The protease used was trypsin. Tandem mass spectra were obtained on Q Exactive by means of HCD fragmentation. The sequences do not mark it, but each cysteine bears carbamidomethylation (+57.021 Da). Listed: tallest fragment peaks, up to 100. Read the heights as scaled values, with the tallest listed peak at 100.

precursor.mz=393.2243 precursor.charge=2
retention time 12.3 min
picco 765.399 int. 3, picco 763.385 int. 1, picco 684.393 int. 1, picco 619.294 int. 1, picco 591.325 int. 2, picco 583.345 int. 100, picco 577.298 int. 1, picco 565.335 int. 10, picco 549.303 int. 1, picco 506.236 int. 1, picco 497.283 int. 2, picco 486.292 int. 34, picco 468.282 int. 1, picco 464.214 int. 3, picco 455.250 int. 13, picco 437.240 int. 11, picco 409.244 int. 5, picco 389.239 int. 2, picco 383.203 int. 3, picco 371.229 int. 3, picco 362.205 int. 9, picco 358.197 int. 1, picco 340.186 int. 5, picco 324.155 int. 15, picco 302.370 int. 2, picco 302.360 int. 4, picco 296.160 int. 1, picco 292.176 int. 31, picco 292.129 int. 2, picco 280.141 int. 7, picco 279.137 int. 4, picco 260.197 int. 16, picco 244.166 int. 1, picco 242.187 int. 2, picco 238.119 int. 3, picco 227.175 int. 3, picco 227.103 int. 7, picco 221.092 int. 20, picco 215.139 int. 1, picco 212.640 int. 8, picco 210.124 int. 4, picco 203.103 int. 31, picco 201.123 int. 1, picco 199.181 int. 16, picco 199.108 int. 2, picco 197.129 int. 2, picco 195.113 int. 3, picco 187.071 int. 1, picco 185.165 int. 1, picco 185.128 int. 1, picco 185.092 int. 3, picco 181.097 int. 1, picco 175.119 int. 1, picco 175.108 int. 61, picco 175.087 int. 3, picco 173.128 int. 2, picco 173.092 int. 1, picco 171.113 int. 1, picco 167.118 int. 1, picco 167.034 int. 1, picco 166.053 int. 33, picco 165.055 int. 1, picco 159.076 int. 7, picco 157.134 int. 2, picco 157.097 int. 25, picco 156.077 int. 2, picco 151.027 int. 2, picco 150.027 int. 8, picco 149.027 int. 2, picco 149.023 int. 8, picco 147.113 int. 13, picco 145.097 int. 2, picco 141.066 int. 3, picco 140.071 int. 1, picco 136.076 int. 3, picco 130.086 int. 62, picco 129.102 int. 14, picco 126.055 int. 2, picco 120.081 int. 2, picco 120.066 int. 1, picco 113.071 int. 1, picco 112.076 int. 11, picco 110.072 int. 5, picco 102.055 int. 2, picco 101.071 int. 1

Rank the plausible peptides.
TTPPEIK, 99%

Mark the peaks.
y1	147.113
y2	260.197
y3	389.239
y4	486.292
y5	583.345
y5++	292.176
y6	684.393
b2	203.103
y1-H2O	129.102
y1-NH3	130.086
y2-H2O	242.187
y3-H2O	371.229
y4-H2O	468.282
y5-H2O	565.335
b2-H2O	185.092
a2	175.108
internal-PP-CO	167.118
internal-TP-CO	171.113
internal-TP-H2O	181.097
internal-PP	195.113
internal-TP	199.108
internal-PE	227.103
internal-TPP	296.160
internal-PPE	324.155
internal-PEI	340.186
internal-PPEI	437.240
immonium E	102.055

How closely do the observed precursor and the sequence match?
A theoretical m/z of 393.2238 puts the error at +1.2 ppm.

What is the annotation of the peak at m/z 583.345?
The ion y5 accounts for m/z 583.345: the last 5 residues (PPEIK), charge 1+.

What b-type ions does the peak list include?
b2.